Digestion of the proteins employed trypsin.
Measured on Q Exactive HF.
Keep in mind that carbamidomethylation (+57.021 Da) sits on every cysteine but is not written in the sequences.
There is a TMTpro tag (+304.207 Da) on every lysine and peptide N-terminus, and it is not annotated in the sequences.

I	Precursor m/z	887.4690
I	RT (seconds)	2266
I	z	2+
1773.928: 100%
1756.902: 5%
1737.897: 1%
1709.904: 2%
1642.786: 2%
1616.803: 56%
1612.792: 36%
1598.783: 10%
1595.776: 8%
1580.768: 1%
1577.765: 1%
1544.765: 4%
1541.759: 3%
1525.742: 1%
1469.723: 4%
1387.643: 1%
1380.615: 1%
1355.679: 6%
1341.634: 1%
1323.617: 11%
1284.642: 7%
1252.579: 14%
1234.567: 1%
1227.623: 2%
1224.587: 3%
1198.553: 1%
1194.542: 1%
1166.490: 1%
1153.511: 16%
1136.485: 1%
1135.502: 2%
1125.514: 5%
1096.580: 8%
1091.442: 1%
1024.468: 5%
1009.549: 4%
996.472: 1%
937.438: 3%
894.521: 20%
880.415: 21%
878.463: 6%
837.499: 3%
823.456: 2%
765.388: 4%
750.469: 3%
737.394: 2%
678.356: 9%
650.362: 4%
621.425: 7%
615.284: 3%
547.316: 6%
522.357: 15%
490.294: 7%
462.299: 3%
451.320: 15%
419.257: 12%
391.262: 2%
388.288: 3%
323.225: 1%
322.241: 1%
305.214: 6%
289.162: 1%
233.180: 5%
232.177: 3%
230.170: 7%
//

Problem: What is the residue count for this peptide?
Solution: It has 12 residues.

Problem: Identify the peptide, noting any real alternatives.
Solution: NAGMSDGSEVAK
Est. probability: 0.99
Alternative assignments: nothing close

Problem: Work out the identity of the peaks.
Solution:
451.320,y1
522.357,y2
621.425,y3
750.469,y4
837.499,y5
894.521,y6
1009.549,y7
1096.580,y8
1227.623,y9
1284.642,y10
1355.679,y11
419.257,b1
490.294,b2
547.316,b3
678.356,b4
765.388,b5
880.415,b6
937.438,b7
1024.468,b8
1153.511,b9
1252.579,b10
1323.617,b11
1135.502,b9-H2O
1136.485,b9-NH3
1234.567,b10-H2O
391.262,a1
462.299,a2
650.362,a4
737.394,a5
996.472,a8
1125.514,a9
1224.587,a10
878.463,p-H2O++
1773.928,p
305.214,cleaved tag

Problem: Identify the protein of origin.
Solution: Histidine triad nucleotide binding protein 2 (Hint2, D4AB01), residues 57 to 68 (not unique: other genes encoding it, 1).

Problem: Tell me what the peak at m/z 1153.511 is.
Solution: m/z: 1153.511 | Ion: b9 | Description: the first 9 residues (NAGMSDGSE), charge 1+

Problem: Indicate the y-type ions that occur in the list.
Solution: y1, y2, y3, y4, y5, y6, y7, y8, y9, y10 and y11.

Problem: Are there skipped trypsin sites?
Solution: Count: 0.